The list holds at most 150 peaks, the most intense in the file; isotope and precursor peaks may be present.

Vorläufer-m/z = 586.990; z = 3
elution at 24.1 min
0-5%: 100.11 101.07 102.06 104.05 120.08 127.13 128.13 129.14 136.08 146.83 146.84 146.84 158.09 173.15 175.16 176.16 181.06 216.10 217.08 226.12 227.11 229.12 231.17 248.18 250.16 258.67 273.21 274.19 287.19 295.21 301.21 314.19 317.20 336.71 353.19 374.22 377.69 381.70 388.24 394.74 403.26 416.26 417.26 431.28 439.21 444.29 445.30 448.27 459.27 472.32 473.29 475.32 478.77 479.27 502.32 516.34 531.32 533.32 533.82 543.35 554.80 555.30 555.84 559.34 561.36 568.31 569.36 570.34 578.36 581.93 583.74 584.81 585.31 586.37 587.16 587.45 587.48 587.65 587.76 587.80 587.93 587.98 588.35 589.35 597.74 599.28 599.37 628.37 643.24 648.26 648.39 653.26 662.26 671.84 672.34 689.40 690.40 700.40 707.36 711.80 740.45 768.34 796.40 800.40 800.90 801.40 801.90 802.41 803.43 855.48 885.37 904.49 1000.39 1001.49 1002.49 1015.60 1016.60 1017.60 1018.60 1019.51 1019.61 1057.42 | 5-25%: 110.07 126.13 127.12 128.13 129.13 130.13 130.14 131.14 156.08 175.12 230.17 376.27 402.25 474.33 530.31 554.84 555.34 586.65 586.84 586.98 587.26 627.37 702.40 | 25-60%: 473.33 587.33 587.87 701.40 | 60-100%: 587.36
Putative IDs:
#1 [+229.1629]-TAPQIDTNTGSAVVR	0.90
Formula: C71[13C]4H128N21[15N]O26
Matched intensity: 19%
Cleavages seen: 10 of 14
Neutral mass: 1757.948 Da
Termini: one end was not made by the enzyme
Fragment matches: 230.17 is whole tag, 130.13 is tag reporter, 130.14 is tag reporter, 131.14 is tag reporter, 128.13 is tag reporter, 129.13 is tag reporter, 127.12 is tag reporter, 126.13 is tag reporter, 627.37 is b4, 175.12 is y1, 402.25 is b2, 689.40 is y7, 628.37 is b4 13C, 803.43 is y8, 855.48 is b6, 740.45 is b5, 904.49 is y9, 274.19 is y2, 403.26 is b2 13C, 1019.51 is y10, 531.32 is y5, 127.13 is tag reporter, 158.09 is y1-NH3, 599.37 is a4, 128.13 is tag reporter, 129.14 is tag reporter, 690.40 is y7 13C, 1002.49 is y10-NH3, 444.29 is y4, 231.17 is whole tag 13C, 1001.49 is y10-H2O, 101.07 is Q immonium

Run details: The sample was sourced from Oceanidesulfovibrio marinus. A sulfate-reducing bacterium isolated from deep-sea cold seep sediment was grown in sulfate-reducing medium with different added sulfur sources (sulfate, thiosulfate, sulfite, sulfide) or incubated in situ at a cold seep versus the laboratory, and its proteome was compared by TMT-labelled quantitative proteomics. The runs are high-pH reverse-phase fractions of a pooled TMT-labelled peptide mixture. Sample conditions: run type: fraction series; strain: CS1; material: cells. Digested with trypsin. Run on Q Exactive Plus, fragmented with HCD.